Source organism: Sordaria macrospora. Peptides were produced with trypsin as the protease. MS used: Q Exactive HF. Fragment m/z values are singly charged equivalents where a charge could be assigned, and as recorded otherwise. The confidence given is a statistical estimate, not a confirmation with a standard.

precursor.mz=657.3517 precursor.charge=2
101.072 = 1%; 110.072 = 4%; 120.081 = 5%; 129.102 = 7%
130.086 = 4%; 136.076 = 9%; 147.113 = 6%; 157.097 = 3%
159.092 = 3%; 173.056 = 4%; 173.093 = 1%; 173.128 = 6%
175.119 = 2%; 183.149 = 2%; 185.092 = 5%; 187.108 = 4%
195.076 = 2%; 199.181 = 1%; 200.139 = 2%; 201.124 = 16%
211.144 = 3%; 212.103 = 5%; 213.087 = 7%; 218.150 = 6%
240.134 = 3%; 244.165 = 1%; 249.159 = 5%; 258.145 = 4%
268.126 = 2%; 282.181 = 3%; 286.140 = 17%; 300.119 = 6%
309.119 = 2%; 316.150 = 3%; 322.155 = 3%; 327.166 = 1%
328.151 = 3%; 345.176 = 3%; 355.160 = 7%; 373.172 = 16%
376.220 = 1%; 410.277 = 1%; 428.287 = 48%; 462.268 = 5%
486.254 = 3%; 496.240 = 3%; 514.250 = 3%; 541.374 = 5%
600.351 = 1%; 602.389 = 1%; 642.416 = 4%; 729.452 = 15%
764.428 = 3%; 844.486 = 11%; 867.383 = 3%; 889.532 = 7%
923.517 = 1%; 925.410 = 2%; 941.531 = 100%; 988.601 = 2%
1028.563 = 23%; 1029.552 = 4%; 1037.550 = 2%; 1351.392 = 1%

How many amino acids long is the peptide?
It has 13 residues.

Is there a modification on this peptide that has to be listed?
No modification to report.

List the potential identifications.
GDISPDSTLPLAK [99%]

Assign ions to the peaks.
* 129.102 = y_1-H2O
* 130.086 = y_1-NH3
* 147.113 = y_1
* 157.097 = int. SP-CO
* 173.056 = b_2
* 183.149 = int. LP-CO
* 185.092 = int. SP
* 200.139 = y_2-H2O
* 201.124 = y_2-NH3
* 211.144 = int. LP
* 213.087 = int. PD
* 218.150 = y_2
* 258.145 = a_3
* 282.181 = int. PLA
* 286.140 = b_3
* 300.119 = int. SPD
* 316.150 = int. DIS
* 345.176 = a_4
* 355.160 = b_4-H2O
* 373.172 = b_4
* 410.277 = y_4-H2O
* 428.287 = y_4
* 462.268 = y_9-H2O^2
* 514.250 = int. PDSTL
* 541.374 = y_5
* 642.416 = y_6
* 729.452 = y_7
* 844.486 = y_8
* 923.517 = y_9-H2O
* 941.531 = y_9
* 1028.563 = y_10